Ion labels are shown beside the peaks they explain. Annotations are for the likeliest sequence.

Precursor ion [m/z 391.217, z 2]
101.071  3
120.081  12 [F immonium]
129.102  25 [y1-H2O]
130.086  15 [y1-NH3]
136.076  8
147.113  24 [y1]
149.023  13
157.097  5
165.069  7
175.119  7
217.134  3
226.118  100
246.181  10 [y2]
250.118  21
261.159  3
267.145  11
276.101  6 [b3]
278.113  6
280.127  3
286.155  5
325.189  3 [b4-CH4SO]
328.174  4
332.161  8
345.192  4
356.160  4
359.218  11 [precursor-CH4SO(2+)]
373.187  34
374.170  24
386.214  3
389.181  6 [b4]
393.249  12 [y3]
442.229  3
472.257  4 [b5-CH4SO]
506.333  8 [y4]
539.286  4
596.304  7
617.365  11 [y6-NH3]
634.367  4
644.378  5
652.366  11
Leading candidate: M[Oxidation]GALFVK
Certainty: fair, 75%
Could also be: nothing close

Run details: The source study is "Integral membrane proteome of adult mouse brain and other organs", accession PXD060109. The sample is from Mus musculus. Recorded for this sample: genotype: wild type; material: skeletal muscle; extract: integral membrane fraction (carbonate-extracted); time: adult. The proteins had been digested by trypsin.